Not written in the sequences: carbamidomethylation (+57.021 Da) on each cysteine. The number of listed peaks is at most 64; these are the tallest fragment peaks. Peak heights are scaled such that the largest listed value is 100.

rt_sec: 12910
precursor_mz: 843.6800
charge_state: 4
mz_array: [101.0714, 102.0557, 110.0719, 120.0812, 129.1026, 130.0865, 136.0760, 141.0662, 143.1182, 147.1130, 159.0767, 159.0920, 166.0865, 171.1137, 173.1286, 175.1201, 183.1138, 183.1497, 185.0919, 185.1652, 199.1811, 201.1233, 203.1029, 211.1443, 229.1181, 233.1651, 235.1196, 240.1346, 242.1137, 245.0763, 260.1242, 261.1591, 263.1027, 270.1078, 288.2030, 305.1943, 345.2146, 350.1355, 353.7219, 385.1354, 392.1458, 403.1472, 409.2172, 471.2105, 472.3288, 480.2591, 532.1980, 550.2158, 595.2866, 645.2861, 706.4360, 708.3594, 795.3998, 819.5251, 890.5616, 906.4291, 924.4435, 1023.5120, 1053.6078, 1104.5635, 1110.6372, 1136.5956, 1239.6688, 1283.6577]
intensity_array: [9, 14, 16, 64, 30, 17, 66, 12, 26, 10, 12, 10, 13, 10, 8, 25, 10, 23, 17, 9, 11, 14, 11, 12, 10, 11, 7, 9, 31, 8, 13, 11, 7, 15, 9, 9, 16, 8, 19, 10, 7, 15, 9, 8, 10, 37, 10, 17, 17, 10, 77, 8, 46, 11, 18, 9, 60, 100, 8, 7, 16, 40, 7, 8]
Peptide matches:
1. (carb)-PANNIVKFLVGFTNKGTEDFIVESLDASFR, probability 0.85
Chemical formula: C153H235N39O47 | Matched intensity: 39% | Backbone bonds with an ion: 11 of 29 | From protein: Translocon-associated protein subunit alpha (SSR1, P43307) | Taxon: Homo sapiens | Neutral mass: 3370.691 Da | Residues whose order the peaks leave open: A2-D19, S28-F29
Explained peaks: 102.06 is imm E, 120.08 is imm F, 141.07 is b1, 175.12 is y1, 392.15 is internal-EDF, 403.15 is internal-GTED, 409.22 is y3, 480.26 is y4, 595.29 is y5, 708.36 is y6, 795.40 is y7, 906.43 is y8-H2O, 924.44 is y8, 1023.51 is y9, 1136.60 is y10, 1283.66 is y11

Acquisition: The specimen is from Homo sapiens. MS2 fragmentation method: HCD.